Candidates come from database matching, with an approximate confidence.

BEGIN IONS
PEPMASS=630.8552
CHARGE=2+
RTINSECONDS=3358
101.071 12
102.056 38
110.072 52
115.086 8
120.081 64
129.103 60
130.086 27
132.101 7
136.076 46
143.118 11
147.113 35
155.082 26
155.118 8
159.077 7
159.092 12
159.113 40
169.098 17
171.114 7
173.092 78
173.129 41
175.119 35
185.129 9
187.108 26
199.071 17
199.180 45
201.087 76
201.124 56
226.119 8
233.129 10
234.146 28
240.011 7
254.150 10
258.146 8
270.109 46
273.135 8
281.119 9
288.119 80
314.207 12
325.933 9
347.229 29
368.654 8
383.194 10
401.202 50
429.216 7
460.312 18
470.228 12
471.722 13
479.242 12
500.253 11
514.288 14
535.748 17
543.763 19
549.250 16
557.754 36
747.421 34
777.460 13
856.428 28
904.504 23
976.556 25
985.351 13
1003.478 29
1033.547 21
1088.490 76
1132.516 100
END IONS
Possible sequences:
* AESLLSAEILSK	confident
Mods: none | Precursor mass error: -1.1 ppm | Explained intensity: 37% | Residues whose order the peaks leave open: A1-E2, S6-E8
Fragment ions: 147.113 y1, 234.146 y2, 347.229 y3, 460.312 y4, 747.421 y7, 201.087 b2, 288.119 b3, 401.202 b4, 514.288 b5, 129.103 y1-H2O, 130.086 y1-NH3, 270.109 b3-H2O, 383.194 b4-H2O, 173.092 a2, 314.207 internal SLL, 102.056 imm E

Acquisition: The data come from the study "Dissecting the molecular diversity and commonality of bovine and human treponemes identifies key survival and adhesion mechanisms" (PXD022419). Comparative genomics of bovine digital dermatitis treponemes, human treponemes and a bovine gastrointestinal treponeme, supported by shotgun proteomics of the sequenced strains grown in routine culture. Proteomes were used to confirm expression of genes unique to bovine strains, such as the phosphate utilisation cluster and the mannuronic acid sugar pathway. Recorded for this sample: material: cell pellet. Cleavage enzyme: trypsin. The measurements were made on Q Exactive.